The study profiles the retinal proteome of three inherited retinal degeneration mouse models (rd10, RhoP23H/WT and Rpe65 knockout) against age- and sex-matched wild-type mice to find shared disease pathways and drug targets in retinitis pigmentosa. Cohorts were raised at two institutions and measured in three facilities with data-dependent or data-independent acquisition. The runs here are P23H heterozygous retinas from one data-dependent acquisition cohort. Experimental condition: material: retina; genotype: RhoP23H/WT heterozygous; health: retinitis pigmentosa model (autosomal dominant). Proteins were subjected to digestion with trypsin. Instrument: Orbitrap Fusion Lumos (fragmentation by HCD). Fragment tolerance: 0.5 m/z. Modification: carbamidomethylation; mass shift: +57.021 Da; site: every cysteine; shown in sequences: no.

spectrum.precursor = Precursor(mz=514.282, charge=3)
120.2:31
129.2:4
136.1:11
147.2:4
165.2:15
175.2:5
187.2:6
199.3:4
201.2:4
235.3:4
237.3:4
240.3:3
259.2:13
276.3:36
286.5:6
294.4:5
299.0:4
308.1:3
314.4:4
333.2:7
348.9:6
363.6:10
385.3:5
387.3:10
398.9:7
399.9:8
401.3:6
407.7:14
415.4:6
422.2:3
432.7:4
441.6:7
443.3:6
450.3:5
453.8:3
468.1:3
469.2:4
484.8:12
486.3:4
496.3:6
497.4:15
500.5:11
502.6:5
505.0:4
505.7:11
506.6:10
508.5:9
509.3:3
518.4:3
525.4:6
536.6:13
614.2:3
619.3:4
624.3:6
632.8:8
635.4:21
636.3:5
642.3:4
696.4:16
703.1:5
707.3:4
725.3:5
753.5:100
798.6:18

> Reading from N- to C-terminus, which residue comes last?
Lysine, K.

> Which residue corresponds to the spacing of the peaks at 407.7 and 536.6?
Between the peaks lies a gap of 128.9, matching glutamate (E), for which the residue mass is 129.0.

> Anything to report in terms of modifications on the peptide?
None to report.

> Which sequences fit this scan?
EKVGEVTYVELFK
P(correct): 0.85
Alternatives: QAGQGLSTRALGEPR - 0.10
The fragments do not clearly separate these candidates.

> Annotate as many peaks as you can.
{"imm. F": 120.2, "imm. Y": 136.1, "y1": 147.2, "b2-H2O": 240.3, "y2-H2O": 276.3, "y2": 294.4, "b7-H2O²⁺": 363.6, "y6²⁺": 399.9, "y3": 407.7, "parent-H2O³⁺": 508.5, "b5-H2O": 525.4, "y4": 536.6, "y5": 635.4, "y5 M+1": 636.3, "y6": 798.6}

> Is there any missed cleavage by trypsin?
1 (after K2).